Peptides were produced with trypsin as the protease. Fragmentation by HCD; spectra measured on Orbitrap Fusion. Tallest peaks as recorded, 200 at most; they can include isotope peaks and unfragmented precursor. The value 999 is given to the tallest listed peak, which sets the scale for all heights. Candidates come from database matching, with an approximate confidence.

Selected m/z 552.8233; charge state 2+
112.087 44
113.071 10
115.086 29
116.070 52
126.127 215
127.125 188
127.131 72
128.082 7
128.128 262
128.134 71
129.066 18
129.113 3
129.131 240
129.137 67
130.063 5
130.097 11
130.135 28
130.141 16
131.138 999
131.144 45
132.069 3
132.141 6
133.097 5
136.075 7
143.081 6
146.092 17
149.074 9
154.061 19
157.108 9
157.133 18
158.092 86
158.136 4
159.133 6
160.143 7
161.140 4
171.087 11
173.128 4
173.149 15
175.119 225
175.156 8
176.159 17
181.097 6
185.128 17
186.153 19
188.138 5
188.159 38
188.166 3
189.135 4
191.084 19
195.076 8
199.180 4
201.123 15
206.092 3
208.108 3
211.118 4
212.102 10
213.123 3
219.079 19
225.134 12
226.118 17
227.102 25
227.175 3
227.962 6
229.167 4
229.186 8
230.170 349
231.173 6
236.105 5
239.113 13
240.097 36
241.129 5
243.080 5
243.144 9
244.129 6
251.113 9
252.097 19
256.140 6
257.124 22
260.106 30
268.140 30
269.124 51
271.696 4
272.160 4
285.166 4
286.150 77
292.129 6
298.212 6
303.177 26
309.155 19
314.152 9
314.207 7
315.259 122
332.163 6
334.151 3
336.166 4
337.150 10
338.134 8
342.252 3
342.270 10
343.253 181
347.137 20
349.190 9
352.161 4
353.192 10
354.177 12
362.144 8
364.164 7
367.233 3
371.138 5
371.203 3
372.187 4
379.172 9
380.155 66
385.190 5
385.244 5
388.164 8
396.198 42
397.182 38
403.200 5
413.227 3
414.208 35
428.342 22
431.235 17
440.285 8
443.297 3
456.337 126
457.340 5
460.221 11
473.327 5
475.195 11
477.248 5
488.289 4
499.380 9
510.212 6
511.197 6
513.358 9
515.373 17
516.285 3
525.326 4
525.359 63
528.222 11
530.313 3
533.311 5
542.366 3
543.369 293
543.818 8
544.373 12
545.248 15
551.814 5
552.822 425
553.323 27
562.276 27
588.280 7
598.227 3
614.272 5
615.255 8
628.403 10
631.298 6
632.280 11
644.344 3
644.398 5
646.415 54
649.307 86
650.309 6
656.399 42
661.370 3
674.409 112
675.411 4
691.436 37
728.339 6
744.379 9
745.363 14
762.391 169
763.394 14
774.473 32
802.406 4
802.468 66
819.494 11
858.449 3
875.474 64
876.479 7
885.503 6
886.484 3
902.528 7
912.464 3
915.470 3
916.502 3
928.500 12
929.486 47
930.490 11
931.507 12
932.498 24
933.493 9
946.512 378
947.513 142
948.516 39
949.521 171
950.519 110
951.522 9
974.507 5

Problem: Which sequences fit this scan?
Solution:
* (tmt)-IISMQQR [99%]

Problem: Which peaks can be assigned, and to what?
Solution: y1 175.119, y2 303.177, y3 431.235, y4 562.276, y5 649.307, y6 762.391, b1 343.253, b2 456.337, b3 543.369, b4 674.409, b5 802.468, y1-H2O 157.108, y1-NH3 158.092, y2-H2O 285.166, y2-NH3 286.150, y3-H2O 413.227, y3-NH3 414.208, y4-NH3 545.248, y5-H2O 631.298, y5-NH3 632.280, y6-H2O 744.379, y6-NH3 745.363, b3-H2O 525.359, b4-H2O 656.399, a1 315.259, a2 428.342, a3 515.373, a4 646.415, a5 774.473, prec-H2O++ 543.818, prec++ 552.822, int IS-CO 173.128, int SM-CO 191.084, int IS 201.123, int SM 219.079, int QQ 257.124, int MQ 260.106, int ISM-H2O 314.152, int ISM 332.163, int SMQ 347.137, int MQQ 388.164, int ISMQ 460.221, int SMQQ 475.195, Imm-R-NH3 112.087, Imm-R 129.113, intact tag 230.170, tag reporter 126.127, tag reporter 127.125, tag reporter 127.131, tag reporter 128.128, tag reporter 128.134, tag reporter 129.131, tag reporter 129.137, tag reporter 130.135, tag reporter 130.141, tag reporter 131.138, tag reporter 131.144, tag reporter M+1 132.141, intact tag M+1 231.173, b2 M+1 457.340, b3 M+1 544.373, prec++ M+1 553.323, y5 M+1 650.309, b4 M+1 675.411, y6 M+1 763.394